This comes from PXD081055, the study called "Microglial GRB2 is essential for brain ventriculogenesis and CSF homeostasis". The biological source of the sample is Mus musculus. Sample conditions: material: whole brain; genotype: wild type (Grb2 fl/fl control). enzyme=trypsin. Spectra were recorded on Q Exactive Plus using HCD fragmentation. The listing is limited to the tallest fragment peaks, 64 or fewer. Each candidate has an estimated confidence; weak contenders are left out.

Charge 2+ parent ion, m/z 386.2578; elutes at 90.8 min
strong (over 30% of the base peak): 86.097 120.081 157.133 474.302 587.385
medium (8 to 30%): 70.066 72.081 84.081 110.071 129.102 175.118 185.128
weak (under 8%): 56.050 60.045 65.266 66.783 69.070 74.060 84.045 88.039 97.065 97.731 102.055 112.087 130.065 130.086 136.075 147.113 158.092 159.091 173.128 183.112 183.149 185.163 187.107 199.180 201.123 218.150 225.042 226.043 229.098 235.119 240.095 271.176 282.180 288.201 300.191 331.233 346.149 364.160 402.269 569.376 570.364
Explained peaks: 175.12 y1 | 288.20 y2 | 474.30 y4 | 587.39 y5 | 185.13 b2 | 158.09 y1-NH3 | 271.18 y2-NH3 | 569.38 y5-H2O | 570.36 y5-NH3 | 157.13 a2 | 173.13 int(LS-CO) | 183.11 int(LS-H2O) | 187.11 int(SV) | 201.12 int(LS) | 282.18 int(LSV-H2O) | 300.19 int(LSV) | 60.05 Imm-S | 72.08 Imm-V | 86.10 Imm-L/I | 112.09 Imm-R-NH3
Peptide call: ALLSVLR, probability 85%
Mods: none
Precursor mass error: -0.5 ppm
Precursor neutral mass: 770.501 Da